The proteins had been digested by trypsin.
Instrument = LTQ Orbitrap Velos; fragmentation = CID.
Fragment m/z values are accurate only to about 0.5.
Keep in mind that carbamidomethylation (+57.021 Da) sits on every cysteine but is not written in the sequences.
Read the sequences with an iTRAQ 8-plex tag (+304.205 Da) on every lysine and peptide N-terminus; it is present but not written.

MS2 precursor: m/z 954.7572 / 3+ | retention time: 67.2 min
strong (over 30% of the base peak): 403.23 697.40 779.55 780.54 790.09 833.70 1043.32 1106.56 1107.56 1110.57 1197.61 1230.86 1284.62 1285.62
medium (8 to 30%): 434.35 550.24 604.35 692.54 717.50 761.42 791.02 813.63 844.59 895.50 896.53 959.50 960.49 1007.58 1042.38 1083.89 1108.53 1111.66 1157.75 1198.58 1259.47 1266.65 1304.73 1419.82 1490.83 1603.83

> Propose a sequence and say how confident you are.
EGGSGSPSFSSPM[Oxidation]DIFDM[Oxidation]FFGGGGR
Posterior probability: 99%

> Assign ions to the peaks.
403.23 -> y(5), 434.35 -> b(1), 550.24 -> y(6), 692.54 -> b(5), 697.40 -> y(7), 761.42 -> b(6)-H2O, 779.55 -> b(6), 780.54 -> b(6) isotope, 790.09 -> y(14)++, 813.63 -> b(14)-H2O++, 833.70 -> y(15)++, 844.59 -> y(8), 959.50 -> y(9), 1042.38 -> y(19)++, 1083.89 -> b(18)++, 1106.56 -> y(10), 1107.56 -> y(10) isotope, 1110.57 -> b(9), 1111.66 -> b(9) isotope, 1197.61 -> b(10), 1198.58 -> b(10) isotope, 1230.86 -> b(20)++, 1259.47 -> b(21)++, 1266.65 -> b(11)-H2O, 1284.62 -> b(11), 1285.62 -> b(11) isotope

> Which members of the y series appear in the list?
y5, y6, y7, y8, y9, y10, y14, y15 and y19.